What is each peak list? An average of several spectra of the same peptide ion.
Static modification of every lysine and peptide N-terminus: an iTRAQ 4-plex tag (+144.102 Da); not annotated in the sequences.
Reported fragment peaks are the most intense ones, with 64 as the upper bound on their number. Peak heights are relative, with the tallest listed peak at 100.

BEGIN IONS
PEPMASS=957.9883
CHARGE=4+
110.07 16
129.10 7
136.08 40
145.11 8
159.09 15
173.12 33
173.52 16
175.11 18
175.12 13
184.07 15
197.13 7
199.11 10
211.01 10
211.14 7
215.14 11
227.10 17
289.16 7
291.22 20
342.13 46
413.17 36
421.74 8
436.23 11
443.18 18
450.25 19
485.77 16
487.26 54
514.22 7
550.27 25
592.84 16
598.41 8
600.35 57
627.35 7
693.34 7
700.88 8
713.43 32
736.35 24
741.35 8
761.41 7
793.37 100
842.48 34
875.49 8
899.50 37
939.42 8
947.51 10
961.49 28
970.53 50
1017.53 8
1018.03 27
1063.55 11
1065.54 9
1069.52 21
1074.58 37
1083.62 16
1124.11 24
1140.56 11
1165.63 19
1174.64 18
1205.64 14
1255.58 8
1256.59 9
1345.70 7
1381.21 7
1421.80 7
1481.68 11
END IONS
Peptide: NLDILEGAITSAADQGAHIIVTPEDAIYGWNFNR 0.99
Calculated monoisotopic mass: 3827.9241 Da | Bonds covered: 21 of 33 | Order taken from the database: N1-D3, T10-H18, P23-E24, I27-Y28
Assigned peaks:
* 110.07 = immonium H
* 136.08 = immonium Y
* 145.11 = tag ion
* 159.09 = immonium W
* 175.12 = y1
* 197.13 = IT-H2O internal
* 199.11 = TP internal
* 215.14 = IT internal
* 227.10 = PE internal
* 289.16 = y2
* 342.13 = PED internal
* 413.17 = PEDA internal
* 436.23 = y3
* 443.18 = TPED internal
* 487.26 = b3
* 550.27 = y4
* 600.35 = b4
* 713.43 = b5
* 736.35 = y5
* 741.35 = y12^2+
* 793.37 = y6
* 842.48 = b6
* 899.50 = b7
* 939.42 = y7-NH3
* 961.49 = b18^2+
* 970.53 = b8
* 1018.03 = b19^2+
* 1069.52 = y8
* 1074.58 = b20^2+
* 1083.62 = b9
* 1124.11 = b21^2+
* 1140.56 = y9
* 1165.63 = b22-H2O^2+
* 1174.64 = b22^2+
* 1255.58 = y10
* 1256.59 = y10 isotope
* 1481.68 = y12

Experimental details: Taxon: Plasmodium falciparum. Ions fragmented via HCD.